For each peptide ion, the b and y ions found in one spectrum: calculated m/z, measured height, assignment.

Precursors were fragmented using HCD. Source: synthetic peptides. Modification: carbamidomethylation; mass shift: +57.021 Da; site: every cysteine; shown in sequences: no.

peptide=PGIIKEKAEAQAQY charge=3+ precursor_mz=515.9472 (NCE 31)
155.0815 32 b2
182.0812 100 y1
268.1656 39 b3
310.1397 6 y2
381.2496 19 b4
419.2633 4 b8(2+)
483.7846 7 b9(2+)
509.3446 4 b5
519.3031 21 b10(2+)
583.3324 44 b11(2+)
618.8510 48 b12(2+)
638.3872 4 b6
682.8802 18 b13(2+)
766.4822 3 b7
837.5193 3 b8
966.5618 4 b9
1037.5990 5 b10
1165.6576 2 b11
1236.6947 1 b12

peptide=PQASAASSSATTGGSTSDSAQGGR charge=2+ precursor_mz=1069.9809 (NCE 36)
175.1190 5 y1
226.1186 100 b2
289.1619 15 y3
297.1557 58 b3
384.1878 26 b4
417.2205 5 y4
455.2249 13 b5
488.2576 6 y5
526.2620 13 b6
575.2896 72 y6
777.3486 10 y8
878.3962 6 y9
965.4283 15 y10
1022.4498 13 y11
1079.4712 43 y12
1180.5189 33 y13
1281.5665 34 y14
1352.6036 18 y15
1439.6357 26 y16
1526.6677 26 y17
1613.6997 38 y18
1684.7368 17 y19
1755.7740 5 y20
1842.8060 4 y21
1913.8431 12 y22

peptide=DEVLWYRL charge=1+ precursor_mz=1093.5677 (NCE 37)
245.0768 90 b2
288.2030 4 y2
344.1452 100 b3
451.2664 5 y3
457.2293 21 b4
637.3456 7 y4
643.3086 8 b5
750.4297 3 y5
806.3719 1 b6
849.4981 11 y6
962.4730 4 b7
978.5407 20 y7

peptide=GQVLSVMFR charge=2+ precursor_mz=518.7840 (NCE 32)
175.1190 8 y1
186.0873 100 b2
285.1557 33 b3
322.1874 5 y2
398.2398 1 b4
453.2278 12 y3
552.2963 15 y4
639.3283 71 y5
752.4124 80 y6
851.4808 53 y7

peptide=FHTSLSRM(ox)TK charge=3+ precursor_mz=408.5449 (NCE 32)
147.1128 31 y1
248.1605 6 y2
285.1346 100 b2
319.6682 2 y5(2+)
376.2102 7 y6(2+)
395.1959 2 y3
415.2194 4 b7(2+)
419.7262 20 y7(2+)
470.2500 45 y8(2+)
473.2143 2 b4
538.7795 6 y9(2+)
638.3290 16 y5
751.4131 10 y6
838.4451 8 y7
939.4928 4 y8

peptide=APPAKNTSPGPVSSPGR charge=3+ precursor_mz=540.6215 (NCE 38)
165.1002 2 y3(2+)
169.0972 44 b2
175.1190 10 y1
232.1404 2 y2
252.1323 3 y5(2+)
266.1499 7 b3
329.1932 22 y3
337.1870 3 b4
350.1928 27 y7(2+)
378.7036 1 y8(2+)
416.2252 20 y4
427.2299 15 y9(2+)
465.2820 2 b5
503.2572 98 y5
602.3256 37 y6
642.3387 12 y13(2+)
677.8573 2 y14(2+)
699.3784 45 y7
726.3837 16 y15(2+)
756.3999 52 y8
767.4046 8 b8
774.9101 5 y16(2+)
853.4526 100 y9
921.4789 6 b10
940.4847 25 y10
1041.5323 19 y11
1155.5753 24 y12
1283.6703 3 y13
1354.7074 2 y14

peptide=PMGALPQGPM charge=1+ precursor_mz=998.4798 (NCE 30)
229.1005 3 b2
247.1111 8 y2
286.1220 7 b3
304.1326 17 y3
357.1591 29 b4
432.1911 5 y4
470.2432 17 b5
529.2439 100 y5
567.2960 4 b6
642.3279 8 y6
695.3545 5 b7
752.3760 5 b8

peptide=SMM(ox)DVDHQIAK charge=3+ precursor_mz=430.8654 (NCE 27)
147.1128 36 y1
218.1499 21 y2
219.0798 15 b2
298.6794 7 y5(2+)
331.2340 9 y3
356.1928 4 y6(2+)
366.1152 2 b3
405.7271 12 y7(2+)
459.2926 8 y4
463.2405 27 y8(2+)
480.6811 2 b8(2+)
481.1421 2 b4
536.7582 100 y9(2+)
596.3515 14 y5
602.2784 20 y10(2+)
711.3784 22 y6
810.4468 8 y7
925.4738 9 y8
960.3550 2 b8

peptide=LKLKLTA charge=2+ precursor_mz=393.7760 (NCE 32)
191.1026 35 y2
242.1863 100 b2
304.1867 14 y3
337.2340 19 y6(2+)
349.2522 5 b6(2+)
355.2704 55 b3
432.2816 41 y4
483.3653 20 b4
545.3657 85 y5
596.4494 6 b5
673.4607 57 y6
697.4971 3 b6